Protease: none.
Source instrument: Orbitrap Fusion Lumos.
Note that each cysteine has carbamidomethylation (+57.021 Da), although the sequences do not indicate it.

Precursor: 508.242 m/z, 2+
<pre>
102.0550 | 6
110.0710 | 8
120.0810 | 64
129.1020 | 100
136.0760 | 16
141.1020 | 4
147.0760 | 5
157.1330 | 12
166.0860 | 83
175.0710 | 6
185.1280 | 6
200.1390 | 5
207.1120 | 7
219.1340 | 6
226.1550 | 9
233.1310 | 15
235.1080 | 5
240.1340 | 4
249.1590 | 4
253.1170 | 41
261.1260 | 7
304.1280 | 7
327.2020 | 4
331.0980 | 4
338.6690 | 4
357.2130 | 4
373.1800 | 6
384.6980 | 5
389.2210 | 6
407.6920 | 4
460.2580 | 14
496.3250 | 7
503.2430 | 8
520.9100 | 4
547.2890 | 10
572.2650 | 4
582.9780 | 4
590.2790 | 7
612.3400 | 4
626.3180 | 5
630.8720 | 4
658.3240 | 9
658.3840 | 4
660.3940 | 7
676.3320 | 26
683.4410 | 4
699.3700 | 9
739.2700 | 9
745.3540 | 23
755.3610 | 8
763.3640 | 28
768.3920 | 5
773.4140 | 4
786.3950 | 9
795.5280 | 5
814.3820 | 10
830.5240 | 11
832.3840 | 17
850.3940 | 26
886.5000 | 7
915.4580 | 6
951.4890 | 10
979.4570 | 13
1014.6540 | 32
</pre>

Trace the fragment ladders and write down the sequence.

Precursor m/z 508.242 at 2+ works out to 1014.469 Da neutral mass.

From a start of water plus a proton (19.018), the y ions read from the C-terminal end:
y1 166.0860: +147.0682 = F
y2 253.1170: +87.0310 = S
y 755.3610: +502.2440 = an unresolved gap
Intact peptide (MH+) less the final y ion: 260.12 = a gap consistent with L/I + M(+15.99), or P + Y

b series read N-terminus first; origin at a proton (1.007):
b2 261.1260: +260.1187 = a gap consistent with L/I + M(+15.99), or P + Y
b3 389.2210: +128.0950 = K
b4 460.2580: +71.0370 = A
b5 547.2890: +87.0310 = S
b6 676.3320: +129.0430 = E
b7 763.3640: +87.0320 = S
b8 850.3940: +87.0300 = S
MH+ less water exceeds the last b ion by 147.07, corresponding to F

Combined: [gap 260.1187]KASESSF. These steps give only the mass of each gap.

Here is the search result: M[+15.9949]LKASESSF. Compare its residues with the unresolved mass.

M[+15.9949]L weighs 260.119, for the gap of 260.1187.
The peptide's calculated mass is 1014.469 Da.

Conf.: 99%
Fragment annotation: imm. E (102.0550); imm. F (120.0810); int(SS-CO) (147.0760); y(1) (166.0860); int(SS) (175.0710); int(KA) (200.1390); a(2) (233.1310); y(2)-H2O (235.1080); y(2) (253.1170); b(2) (261.1260); b(6)++ (338.6690); b(7)-H2O++ (373.1800); b(3) (389.2210); b(4) (460.2580); b(5) (547.2890); b(6)-H2O (658.3240); b(6) (676.3320); b(7)-CH4SO (699.3700); b(7)-H2O (745.3540); y(7) (755.3610); b(7) (763.3640); b(8)-CH4SO (786.3950); b(8)-H2O (832.3840); b(8) (850.3940)